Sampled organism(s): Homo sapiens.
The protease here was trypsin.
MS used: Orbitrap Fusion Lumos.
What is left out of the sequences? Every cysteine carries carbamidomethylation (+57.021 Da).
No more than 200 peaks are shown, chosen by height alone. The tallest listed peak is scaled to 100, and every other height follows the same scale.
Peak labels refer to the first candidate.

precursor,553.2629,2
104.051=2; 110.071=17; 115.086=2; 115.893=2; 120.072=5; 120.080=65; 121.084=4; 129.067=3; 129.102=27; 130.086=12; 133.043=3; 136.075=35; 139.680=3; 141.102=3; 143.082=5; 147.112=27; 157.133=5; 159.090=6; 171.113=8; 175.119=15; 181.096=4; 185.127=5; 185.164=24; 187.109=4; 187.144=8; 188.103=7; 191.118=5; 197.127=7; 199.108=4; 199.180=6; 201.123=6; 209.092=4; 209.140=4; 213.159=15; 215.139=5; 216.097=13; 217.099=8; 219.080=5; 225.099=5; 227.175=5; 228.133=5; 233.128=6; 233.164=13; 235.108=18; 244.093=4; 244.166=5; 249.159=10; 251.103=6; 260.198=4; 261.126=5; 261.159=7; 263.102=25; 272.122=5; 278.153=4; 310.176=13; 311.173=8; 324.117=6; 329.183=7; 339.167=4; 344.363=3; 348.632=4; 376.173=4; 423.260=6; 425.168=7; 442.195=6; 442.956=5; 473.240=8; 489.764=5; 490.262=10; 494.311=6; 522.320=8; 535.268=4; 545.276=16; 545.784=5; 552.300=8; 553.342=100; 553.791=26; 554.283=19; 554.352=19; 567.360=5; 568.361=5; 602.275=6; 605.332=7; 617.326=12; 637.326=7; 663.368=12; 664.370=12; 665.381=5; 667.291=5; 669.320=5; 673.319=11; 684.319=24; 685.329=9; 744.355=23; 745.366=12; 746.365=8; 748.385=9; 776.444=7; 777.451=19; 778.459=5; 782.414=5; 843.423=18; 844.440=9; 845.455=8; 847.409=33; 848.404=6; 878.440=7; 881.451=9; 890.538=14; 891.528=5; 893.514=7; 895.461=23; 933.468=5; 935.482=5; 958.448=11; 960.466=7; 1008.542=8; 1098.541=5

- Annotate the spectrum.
  120.080 is imm(F), 121.084 is imm(F) 13C, 129.102 is y1-H2O, 130.086 is y1-NH3, 136.075 is imm(Y), 147.112 is y1, 235.108 is a2, 263.102 is b2, 272.122 is int. AAE, 310.176 is y2, 473.240 is y3, 602.275 is y4, 673.319 is y5, 744.355 is y6, 843.423 is y7, 958.448 is y8

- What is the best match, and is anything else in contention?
  FDVAAEYYK
Probability: 0.99

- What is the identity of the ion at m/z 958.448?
  m/z 958.448 is assigned as y8, that is, the last 8 residues (DVAAEYYK), charge 1+.

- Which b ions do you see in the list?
  b2.

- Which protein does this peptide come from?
  G-protein-signaling modulator 1 (GPSM1, Q86YR5), residues 265 to 273.